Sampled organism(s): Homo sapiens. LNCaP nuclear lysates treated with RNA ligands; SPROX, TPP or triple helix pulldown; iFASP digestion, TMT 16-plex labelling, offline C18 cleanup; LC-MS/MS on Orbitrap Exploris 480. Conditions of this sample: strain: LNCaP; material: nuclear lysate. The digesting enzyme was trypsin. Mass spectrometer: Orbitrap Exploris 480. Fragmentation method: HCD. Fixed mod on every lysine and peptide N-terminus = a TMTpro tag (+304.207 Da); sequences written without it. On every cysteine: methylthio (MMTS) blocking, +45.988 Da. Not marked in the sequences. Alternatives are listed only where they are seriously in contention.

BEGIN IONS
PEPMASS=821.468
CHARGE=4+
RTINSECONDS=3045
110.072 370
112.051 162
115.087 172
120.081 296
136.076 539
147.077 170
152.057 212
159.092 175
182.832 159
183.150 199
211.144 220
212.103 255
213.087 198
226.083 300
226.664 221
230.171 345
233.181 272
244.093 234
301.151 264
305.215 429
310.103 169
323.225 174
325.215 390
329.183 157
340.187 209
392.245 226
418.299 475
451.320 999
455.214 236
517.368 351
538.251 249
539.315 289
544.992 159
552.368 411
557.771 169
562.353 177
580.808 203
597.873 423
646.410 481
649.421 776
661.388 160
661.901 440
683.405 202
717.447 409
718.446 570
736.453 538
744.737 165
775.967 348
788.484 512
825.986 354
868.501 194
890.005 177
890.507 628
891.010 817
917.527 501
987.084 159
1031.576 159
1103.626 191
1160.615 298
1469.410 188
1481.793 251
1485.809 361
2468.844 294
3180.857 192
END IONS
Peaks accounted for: y1 at 451.320, y2 at 552.368, y3 at 649.421, y3²⁺ at 325.215, y4 at 736.453, b5²⁺ at 597.873, b6²⁺ at 661.901, b7²⁺ at 718.446, b9²⁺ at 825.986, b10²⁺ at 890.507, int(INT) at 329.183, int(EPL) at 340.187, int(PLED) at 455.214, cleaved tag at 305.215, b10²⁺ isotope at 891.010
Proposed peptide: TVKQEQINTEPLEDTVLSPTK 90%
Modifications: only the fixed ones | Elemental formula: C126[13C]21H247N29[15N]6O47 | Monoisotopic mass: 3281.8540 Da | Intensity explained: 37% | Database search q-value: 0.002 | Precursor neutral mass: 3281.843 Da